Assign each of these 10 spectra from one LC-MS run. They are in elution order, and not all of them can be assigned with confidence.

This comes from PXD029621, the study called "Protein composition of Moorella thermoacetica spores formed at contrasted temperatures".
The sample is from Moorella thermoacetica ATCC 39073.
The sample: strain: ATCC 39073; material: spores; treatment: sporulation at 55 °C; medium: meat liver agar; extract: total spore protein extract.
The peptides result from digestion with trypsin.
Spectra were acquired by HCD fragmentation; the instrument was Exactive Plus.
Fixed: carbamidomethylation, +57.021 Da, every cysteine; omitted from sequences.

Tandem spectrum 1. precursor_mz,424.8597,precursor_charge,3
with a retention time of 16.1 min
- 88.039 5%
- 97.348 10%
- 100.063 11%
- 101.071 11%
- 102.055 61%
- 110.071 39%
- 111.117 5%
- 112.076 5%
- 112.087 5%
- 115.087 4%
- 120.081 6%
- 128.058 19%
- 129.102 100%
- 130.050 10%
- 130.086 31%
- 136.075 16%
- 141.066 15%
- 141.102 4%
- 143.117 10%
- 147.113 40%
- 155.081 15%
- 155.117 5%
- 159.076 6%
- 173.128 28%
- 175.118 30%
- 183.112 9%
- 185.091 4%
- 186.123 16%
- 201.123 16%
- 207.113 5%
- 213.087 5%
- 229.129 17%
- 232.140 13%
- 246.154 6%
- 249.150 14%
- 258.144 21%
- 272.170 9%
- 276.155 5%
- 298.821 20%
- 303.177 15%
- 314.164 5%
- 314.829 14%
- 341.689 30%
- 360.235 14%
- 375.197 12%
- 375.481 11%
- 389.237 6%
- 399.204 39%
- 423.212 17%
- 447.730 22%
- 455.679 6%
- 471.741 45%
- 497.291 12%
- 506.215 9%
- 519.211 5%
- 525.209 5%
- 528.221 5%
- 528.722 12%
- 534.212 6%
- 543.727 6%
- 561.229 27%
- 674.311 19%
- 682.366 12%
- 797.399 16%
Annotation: -
Call: unknown

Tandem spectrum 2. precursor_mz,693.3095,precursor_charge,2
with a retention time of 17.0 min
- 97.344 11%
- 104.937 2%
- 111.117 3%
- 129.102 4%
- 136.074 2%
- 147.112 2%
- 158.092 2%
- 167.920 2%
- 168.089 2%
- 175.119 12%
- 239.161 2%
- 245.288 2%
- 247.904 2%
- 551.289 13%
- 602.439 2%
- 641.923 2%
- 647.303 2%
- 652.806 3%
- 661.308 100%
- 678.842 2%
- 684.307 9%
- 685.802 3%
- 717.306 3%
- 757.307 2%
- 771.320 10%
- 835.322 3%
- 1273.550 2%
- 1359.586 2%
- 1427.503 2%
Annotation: y1+ +R = 175.119, y5+ = 551.289, b7+ = 835.322, y1-NH3+ = 158.092, p-CH4SO++ = 661.308, p-H2O++ = 684.307, immonium Y = 136.074
Call: SREEAM[+15.9949]DYAAAR, 60%; another sequence or form, 40%

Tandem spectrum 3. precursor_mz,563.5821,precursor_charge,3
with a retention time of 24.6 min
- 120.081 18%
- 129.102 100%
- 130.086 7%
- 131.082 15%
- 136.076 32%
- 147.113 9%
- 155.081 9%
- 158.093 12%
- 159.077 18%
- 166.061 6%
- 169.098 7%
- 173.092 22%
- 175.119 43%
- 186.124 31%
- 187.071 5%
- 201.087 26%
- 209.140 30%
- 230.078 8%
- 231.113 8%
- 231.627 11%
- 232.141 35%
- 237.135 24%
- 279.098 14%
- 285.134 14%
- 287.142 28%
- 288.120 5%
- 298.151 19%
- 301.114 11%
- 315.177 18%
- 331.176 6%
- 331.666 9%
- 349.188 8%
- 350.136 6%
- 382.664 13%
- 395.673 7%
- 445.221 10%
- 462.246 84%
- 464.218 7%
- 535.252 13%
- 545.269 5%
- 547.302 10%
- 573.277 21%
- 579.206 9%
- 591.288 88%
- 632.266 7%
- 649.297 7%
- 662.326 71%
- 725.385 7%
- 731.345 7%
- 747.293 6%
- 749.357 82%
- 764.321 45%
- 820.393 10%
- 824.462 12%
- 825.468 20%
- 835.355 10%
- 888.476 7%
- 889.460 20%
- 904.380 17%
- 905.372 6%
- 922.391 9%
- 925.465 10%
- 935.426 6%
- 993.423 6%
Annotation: -
Call: no peptide assigned

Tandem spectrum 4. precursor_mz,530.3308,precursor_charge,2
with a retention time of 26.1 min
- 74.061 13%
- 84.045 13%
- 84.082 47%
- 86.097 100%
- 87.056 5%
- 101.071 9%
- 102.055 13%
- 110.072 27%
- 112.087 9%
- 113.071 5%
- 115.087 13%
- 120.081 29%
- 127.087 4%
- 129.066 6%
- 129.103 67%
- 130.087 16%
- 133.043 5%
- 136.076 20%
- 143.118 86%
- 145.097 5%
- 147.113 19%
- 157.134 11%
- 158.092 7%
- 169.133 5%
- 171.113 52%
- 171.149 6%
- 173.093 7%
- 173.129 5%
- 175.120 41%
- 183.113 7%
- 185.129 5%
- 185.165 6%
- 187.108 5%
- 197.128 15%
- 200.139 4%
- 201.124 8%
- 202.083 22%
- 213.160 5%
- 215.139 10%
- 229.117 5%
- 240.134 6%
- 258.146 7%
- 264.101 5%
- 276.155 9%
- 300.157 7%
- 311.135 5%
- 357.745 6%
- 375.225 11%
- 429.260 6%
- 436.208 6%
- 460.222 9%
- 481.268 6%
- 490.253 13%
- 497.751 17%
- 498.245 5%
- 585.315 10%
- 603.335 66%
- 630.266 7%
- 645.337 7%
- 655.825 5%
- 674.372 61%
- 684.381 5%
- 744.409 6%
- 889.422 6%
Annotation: -
Call: no reliable match

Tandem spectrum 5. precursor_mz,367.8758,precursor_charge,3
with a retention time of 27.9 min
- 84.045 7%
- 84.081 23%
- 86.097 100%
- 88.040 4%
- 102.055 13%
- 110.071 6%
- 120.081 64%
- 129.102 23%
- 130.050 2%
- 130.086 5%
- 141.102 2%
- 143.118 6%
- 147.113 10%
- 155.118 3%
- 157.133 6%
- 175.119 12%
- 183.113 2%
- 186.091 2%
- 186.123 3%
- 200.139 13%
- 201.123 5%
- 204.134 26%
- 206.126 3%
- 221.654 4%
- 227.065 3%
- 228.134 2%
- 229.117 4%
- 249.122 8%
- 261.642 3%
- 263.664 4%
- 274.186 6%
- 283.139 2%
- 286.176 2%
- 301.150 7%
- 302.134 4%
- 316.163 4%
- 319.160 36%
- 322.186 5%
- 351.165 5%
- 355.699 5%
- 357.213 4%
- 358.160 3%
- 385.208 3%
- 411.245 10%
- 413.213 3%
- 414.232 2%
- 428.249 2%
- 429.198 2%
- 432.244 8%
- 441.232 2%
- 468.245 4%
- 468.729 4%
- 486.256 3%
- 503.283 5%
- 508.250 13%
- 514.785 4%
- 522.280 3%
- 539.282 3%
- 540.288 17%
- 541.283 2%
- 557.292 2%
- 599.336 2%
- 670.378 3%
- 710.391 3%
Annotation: -
Call: unknown

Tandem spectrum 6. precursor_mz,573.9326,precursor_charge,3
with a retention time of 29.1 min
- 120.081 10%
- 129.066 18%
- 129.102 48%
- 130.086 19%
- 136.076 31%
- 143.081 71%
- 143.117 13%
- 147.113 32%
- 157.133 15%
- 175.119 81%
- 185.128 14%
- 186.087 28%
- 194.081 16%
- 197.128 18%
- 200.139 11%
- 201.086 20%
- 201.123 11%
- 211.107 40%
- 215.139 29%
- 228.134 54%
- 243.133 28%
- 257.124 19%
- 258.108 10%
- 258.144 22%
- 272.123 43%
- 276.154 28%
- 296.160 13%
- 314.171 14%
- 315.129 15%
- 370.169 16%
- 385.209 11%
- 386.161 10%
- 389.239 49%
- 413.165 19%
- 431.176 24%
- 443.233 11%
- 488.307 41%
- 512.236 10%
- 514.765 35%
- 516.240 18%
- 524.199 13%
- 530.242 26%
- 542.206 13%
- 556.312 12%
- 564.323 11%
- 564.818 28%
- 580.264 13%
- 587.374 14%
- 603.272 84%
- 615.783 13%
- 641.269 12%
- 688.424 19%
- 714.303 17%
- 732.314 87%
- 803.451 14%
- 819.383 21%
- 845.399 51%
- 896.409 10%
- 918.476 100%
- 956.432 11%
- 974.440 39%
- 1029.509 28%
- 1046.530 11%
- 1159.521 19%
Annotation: -
Call: none found
A peptide near this m/z would explain some peaks: VQDDTVVIEK, charge 2, m/z 573.31; its peaks: y1+ = 147.113, b2+ = 228.134, y2+ = 276.154, y3+ = 389.239, y4+ = 488.307, y5+ = 587.374, y6+ = 688.424, y7+ = 803.451, y8+ = 918.476, y9+ = 1046.530

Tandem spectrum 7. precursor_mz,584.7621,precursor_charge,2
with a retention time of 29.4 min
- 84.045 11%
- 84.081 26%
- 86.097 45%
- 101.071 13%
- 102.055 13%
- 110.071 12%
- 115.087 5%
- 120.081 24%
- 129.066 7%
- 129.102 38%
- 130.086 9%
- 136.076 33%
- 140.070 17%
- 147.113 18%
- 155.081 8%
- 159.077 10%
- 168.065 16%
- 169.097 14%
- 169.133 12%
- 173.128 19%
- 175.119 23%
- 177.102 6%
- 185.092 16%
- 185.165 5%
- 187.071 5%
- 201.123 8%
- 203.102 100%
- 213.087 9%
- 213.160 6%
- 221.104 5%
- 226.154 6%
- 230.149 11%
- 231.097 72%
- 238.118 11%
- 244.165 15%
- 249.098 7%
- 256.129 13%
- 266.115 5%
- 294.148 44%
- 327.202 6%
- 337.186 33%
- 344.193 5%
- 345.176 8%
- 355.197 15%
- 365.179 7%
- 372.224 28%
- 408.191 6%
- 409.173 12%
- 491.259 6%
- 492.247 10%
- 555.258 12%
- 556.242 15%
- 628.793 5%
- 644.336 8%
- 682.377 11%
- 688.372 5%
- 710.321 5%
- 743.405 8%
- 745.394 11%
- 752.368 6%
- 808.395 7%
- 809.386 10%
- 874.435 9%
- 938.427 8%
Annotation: y1+ +K = 147.113, b2+ +TT = 203.102, y1-H2O+ = 129.102, y1-NH3+ = 130.086, b2-H2O+ = 185.092, immonium E-H2O = 84.045, immonium K-NH3 = 84.081, immonium L/I = 86.097, immonium E = 102.055
Call: TTSISCEENK, 35%; another sequence or form, 65%

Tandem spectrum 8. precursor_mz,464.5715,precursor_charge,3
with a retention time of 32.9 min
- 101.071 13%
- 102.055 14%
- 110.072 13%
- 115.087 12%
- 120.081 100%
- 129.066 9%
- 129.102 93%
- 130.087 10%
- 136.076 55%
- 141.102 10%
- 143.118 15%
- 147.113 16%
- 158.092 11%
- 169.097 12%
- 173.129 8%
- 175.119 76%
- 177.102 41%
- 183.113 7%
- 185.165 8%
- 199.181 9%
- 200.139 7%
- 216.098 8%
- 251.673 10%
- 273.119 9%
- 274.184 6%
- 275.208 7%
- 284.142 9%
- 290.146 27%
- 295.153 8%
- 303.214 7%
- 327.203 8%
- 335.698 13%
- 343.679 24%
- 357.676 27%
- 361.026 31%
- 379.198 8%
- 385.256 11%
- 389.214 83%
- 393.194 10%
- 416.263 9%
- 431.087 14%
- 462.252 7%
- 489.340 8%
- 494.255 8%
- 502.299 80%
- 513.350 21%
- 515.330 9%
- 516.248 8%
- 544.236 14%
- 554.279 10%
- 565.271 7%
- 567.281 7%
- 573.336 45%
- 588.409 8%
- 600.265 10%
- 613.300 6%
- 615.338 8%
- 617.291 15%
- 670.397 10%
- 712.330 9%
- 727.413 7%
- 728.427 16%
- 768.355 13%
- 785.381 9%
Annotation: -
Call: unknown

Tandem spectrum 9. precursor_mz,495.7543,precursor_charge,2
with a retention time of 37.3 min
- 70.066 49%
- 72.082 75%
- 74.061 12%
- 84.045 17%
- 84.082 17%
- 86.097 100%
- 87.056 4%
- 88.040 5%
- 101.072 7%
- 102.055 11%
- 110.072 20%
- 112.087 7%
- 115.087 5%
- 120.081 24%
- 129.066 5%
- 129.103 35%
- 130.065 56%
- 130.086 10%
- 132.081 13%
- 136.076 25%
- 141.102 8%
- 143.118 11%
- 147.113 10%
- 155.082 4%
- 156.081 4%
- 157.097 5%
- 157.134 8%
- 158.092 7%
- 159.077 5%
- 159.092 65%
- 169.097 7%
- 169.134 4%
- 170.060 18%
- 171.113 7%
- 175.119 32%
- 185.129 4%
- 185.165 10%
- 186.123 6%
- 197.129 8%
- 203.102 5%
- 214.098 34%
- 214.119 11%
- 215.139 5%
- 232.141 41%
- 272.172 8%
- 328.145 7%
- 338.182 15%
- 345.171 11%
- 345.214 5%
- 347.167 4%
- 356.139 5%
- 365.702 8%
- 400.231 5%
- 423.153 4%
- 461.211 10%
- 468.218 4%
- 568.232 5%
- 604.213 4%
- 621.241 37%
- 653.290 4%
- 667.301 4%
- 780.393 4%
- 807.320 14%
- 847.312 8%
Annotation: -
Call: unassigned

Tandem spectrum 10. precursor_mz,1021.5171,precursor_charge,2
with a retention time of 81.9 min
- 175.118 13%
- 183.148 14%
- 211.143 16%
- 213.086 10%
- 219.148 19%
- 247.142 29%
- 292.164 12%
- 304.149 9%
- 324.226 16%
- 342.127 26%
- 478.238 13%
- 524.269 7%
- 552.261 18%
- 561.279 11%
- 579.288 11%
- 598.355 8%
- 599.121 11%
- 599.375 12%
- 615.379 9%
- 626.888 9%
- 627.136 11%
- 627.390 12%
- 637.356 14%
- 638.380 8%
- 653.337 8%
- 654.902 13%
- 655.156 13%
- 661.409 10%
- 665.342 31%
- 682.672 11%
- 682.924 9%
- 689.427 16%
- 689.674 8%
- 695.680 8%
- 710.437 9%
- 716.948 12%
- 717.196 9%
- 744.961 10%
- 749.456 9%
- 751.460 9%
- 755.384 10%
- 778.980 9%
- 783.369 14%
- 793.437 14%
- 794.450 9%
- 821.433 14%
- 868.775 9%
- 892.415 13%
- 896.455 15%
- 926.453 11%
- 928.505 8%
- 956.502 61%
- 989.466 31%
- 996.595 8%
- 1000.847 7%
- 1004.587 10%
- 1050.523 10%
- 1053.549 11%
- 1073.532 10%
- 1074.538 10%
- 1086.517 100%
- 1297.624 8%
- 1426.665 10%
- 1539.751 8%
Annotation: -
Call: unidentified